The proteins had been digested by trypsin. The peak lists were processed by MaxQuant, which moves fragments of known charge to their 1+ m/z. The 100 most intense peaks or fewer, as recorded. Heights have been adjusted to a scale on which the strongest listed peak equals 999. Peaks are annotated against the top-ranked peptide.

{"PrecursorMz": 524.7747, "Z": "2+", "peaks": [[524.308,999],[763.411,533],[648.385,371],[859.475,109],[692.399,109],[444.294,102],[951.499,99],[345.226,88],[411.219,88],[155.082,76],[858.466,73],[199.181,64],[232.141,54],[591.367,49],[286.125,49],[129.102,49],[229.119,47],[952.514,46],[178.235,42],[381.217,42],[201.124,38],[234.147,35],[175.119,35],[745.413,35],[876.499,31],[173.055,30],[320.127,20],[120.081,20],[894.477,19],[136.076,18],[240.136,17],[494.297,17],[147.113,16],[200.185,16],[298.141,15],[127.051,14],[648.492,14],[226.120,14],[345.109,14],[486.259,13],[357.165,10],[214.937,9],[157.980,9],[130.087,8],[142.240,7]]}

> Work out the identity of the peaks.
| m/z | ion |
|---|---|
| 175.119 | y1 |
| 232.141 | y2 |
| 345.226 | y3 |
| 444.294 | y4 |
| 591.367 | y5 |
| 648.385 | y6 |
| 763.411 | y7 |
| 876.499 | y8 |
| 173.055 | b2 |
| 859.475 | y8-NH3 |
| 201.124 | int(DI-CO) |
| 229.119 | int(DI) |
| 320.127 | int(DGF) |
| 120.081 | imm F |

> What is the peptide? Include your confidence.
GDIDGFVLGR
Confidence: confident

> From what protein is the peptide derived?
Uncharacterized protein LOC113497022 (LOC113497022, A0A7E5VV90, Trichoplusia ni), residues 341 to 350.